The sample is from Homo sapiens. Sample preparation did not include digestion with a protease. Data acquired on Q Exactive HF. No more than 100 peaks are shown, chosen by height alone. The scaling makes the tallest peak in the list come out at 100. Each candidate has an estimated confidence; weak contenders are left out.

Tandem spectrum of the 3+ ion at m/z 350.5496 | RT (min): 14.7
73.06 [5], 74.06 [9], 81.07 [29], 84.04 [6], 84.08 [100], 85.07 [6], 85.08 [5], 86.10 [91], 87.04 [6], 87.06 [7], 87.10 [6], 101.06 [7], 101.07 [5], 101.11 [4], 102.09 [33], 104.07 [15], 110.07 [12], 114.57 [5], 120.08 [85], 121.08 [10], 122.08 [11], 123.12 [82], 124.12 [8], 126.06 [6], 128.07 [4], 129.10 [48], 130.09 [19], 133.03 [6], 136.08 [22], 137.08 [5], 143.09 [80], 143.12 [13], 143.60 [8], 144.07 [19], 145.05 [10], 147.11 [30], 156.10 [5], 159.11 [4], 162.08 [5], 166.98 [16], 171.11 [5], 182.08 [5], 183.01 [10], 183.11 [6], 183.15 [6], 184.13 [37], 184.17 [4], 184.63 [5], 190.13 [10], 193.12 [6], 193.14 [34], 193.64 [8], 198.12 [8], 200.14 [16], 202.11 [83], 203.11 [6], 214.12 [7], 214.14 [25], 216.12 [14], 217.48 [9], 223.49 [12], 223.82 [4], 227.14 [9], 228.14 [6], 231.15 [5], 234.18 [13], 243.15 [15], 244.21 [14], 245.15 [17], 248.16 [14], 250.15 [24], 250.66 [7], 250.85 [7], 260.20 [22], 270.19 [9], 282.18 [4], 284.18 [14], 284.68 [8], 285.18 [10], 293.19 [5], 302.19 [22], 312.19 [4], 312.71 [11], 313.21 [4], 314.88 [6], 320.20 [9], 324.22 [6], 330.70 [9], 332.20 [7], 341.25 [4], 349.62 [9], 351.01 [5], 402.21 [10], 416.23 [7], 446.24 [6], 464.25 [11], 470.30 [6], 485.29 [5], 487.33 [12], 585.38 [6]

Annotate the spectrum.
y1^2: 74.06
imm(K-NH3): 84.08
imm(K-NH3) M+1: 85.08
imm(L/I): 86.10
imm(N): 87.06
imm(L/I) M+1: 87.10
a1: 101.11
imm(F): 120.08
imm(F) M+1: 121.08
y1-H2O: 129.10
y1-NH3: 130.09
y1: 147.11
b2-H2O: 198.12
y2: 260.20
b4-H2O: 446.24
b4: 464.25
y4-NH3: 470.30
y4: 487.33

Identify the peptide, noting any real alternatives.
* KSTFVNILK (99%)

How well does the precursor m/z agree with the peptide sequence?
theoretical_mz=350.5500; error=-1.1 ppm.